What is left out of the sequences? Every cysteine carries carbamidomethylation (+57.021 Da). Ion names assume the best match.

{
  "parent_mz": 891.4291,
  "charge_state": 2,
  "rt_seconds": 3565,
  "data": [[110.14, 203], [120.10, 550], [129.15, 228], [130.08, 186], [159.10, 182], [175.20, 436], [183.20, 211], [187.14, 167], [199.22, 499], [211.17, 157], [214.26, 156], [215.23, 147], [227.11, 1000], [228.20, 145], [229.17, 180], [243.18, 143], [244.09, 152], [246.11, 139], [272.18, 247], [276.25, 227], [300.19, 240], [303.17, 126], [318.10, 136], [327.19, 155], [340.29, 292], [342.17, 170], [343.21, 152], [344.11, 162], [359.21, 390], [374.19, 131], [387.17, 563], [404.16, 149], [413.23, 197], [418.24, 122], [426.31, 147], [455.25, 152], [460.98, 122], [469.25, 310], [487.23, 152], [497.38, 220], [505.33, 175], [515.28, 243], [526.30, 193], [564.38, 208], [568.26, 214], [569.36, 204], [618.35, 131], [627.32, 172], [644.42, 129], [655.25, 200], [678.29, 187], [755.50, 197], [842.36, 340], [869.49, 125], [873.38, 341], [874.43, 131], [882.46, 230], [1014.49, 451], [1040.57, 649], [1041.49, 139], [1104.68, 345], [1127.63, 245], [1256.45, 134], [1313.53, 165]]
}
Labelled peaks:
mz,ion
110.14,H immonium
175.20,y(1)
199.22,a(2)
227.11,b(2)
229.17,y(2)-NH3
246.11,y(2)
300.19,y(3)-NH3
340.29,b(3)
469.25,b(4)
487.23,y(5)
526.30,b(5)
564.38,y(11)++
618.35,y(6)
627.32,a(6)
655.25,b(6)
755.50,y(7)
842.36,y(8)
882.46,p-H2O++
1014.49,y(10)
1127.63,y(11)
1256.45,y(12)
1313.53,y(13)
Top hit: [+26.0157]-AEIEGEIGDSHMGLAAR (prob. 0.85)
Modified residues: an acetaldehyde adduct on the N-terminus; Calculated monoisotopic mass: 1780.8414 Da; Mass error: +1.3 ppm; Matched intensity: 41%; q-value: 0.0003; Order taken from the database: A1-E2, G8-D9, G13-A15

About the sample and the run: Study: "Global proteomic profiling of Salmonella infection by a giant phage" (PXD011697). Material from Salmonella phage SPN3US was analysed. Recorded for this sample: material: cells; medium: M9CA medium with glucose. Digestion protease: trypsin. The instrument used was Orbitrap Fusion Lumos. Fragment m/z values are accurate only to about 0.5.